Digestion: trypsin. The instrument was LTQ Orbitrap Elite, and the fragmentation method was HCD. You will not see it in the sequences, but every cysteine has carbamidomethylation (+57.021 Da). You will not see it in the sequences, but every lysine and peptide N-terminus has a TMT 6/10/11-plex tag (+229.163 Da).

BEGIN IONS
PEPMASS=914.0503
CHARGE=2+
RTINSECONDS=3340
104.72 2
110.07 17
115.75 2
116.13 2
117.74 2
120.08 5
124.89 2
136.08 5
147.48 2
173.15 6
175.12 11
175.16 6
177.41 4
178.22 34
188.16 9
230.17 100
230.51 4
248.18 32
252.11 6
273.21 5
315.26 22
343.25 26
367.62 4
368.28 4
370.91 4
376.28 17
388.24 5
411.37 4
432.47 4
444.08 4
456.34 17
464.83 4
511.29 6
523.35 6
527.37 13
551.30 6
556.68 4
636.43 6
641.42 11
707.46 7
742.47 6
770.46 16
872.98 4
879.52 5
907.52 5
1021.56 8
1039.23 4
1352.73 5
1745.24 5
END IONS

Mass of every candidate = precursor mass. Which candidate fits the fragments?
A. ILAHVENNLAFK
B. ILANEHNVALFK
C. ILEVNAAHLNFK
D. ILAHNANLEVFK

Selected: B, ILANEHNVALFK.

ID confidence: very high
Fragment ions:
110.07 imm H
120.08 imm F
230.17 intact tag
315.26 a1
343.25 b1
376.28 y1
456.34 b2
511.29 b7²⁺
523.35 y2
527.37 b3
636.43 y3
641.42 b4
707.46 y4
742.47 a5
770.46 b5
907.52 b6
1021.56 b7